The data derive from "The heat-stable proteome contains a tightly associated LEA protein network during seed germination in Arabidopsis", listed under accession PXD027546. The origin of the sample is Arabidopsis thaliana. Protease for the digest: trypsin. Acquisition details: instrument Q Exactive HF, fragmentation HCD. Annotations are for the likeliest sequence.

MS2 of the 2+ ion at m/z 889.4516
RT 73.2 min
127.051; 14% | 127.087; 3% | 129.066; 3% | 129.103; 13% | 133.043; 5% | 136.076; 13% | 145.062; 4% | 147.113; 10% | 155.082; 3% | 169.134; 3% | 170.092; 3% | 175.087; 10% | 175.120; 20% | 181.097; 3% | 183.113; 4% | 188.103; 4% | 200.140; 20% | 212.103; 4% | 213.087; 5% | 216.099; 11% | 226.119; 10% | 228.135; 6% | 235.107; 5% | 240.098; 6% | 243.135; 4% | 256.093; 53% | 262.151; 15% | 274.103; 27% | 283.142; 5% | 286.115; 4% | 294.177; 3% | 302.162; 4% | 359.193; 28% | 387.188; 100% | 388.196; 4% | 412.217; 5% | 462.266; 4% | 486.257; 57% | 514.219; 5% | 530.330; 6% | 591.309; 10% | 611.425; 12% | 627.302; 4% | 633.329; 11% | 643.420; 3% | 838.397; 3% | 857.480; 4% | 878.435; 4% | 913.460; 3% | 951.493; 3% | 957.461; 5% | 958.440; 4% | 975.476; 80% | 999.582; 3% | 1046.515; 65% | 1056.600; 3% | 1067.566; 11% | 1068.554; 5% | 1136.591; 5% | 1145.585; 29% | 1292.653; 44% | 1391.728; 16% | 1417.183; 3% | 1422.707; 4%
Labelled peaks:
ion	m/z
b1	145.062
y1	175.120
internal EI	243.135
b2-H2O	256.093
y2	262.151
b2	274.103
a3	359.193
b3	387.188
y4	462.266
b4	486.257
internal PTGEE	514.219
y5	591.309
internal PTGEEI	627.302
b5	633.329
y8	878.435
y9-H2O	957.461
y9-NH3	958.440
y9	975.476
y10	1046.515
y11	1145.585
y12	1292.653
y13	1391.728
What it could be:
- [Carbamyl]-TEIVFVAPTGEEISSR (90%)
Molecular formula: C77H124N20O28
Calculated mass: 1776.8894 Da
Precursor mass error: -0.4 ppm
Explained intensity: 70%
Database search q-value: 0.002
Observed mass: 1776.889 Da
Order taken from the database: T9-E11, I13-S14